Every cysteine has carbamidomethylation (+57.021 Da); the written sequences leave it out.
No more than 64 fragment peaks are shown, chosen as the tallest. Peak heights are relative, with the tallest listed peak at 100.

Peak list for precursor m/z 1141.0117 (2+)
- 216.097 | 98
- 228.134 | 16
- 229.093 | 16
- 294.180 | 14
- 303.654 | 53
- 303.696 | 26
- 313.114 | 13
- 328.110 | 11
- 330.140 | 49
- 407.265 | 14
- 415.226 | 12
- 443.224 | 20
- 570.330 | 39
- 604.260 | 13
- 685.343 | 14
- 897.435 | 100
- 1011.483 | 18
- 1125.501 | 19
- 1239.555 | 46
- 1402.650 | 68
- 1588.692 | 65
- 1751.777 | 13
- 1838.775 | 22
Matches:
#1 TNNLSYWYNNNPDDYLFK	0.99
Mods: none
Monoisotopic mass: 2280.0124 Da
Explained intensity: 90%
Bonds covered: 14 of 17
Protein match: ABC transporter ATP-binding protein (IGS65_002780, A0AAX1K4P6)
Position in protein: 5-22
Observed mass: 2280.009 Da
Order not shown by the fragments: T1-N2, P12-D13, F17-K18
Explained peaks:
897.435  y7
216.097  b2
1402.650  y11
1588.692  y12
330.140  b3
1239.555  y10
570.330  y4
1838.775  y14
443.224  b4
1125.501  y9
1011.483  y8
229.093  int(NN)
228.134  int(NL)
294.180  y2
685.343  y5
407.265  y3
1751.777  y13
313.114  b3-NH3
604.260  int(PDDYL)
415.226  a4
328.110  int(PDD)

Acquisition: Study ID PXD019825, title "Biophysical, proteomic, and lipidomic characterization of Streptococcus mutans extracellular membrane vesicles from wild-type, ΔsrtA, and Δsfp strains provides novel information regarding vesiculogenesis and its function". The sample is from Streptococcus mutans serotype C. Sample conditions: material: cytoplasmic membrane; medium: Terleckyj defined medium; genotype: wild type. Enzyme: trypsin. Mass spectrometer used: Q Exactive HF.